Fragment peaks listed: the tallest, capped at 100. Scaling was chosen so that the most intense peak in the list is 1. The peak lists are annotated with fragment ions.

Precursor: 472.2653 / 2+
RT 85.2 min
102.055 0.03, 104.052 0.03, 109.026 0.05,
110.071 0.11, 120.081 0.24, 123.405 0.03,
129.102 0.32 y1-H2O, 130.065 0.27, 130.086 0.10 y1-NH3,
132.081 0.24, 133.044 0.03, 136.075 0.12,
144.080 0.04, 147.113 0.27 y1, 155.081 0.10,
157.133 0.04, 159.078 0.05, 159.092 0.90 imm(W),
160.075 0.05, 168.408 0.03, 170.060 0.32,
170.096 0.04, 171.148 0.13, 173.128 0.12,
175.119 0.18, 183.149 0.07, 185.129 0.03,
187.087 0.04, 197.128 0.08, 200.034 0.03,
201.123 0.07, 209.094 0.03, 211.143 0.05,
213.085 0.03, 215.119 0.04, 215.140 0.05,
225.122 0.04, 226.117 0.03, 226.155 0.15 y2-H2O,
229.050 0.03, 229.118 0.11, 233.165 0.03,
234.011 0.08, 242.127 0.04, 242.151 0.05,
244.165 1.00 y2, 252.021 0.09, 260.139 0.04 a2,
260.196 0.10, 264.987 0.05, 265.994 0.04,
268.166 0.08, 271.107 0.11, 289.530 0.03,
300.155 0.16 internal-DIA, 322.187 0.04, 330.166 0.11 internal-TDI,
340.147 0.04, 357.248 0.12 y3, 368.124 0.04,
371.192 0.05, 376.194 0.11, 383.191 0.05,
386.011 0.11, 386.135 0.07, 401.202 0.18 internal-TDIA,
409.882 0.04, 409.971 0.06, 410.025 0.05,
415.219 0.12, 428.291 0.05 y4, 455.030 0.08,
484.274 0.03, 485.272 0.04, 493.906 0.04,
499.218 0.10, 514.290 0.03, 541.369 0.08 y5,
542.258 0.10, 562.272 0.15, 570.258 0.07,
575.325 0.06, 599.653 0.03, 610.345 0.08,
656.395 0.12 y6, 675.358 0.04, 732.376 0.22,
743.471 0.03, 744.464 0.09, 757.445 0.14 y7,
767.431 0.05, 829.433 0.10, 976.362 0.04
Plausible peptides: {"WTDIALPK": "99%"}
Modifications: none
Elemental formula: C45H70N10O12
Calculated monoisotopic mass: 942.5175 Da
Precursor error: -1.5 ppm
Share of listed intensity explained: 39%
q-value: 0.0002

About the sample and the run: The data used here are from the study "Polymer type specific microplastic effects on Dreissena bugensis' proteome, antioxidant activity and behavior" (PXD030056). This sample is of Dreissena rostriformis bugensis origin. Recorded for this sample: material: digestive gland. Peptides were generated by digestion with trypsin. The mass spectrometer was Q Exactive HF-X.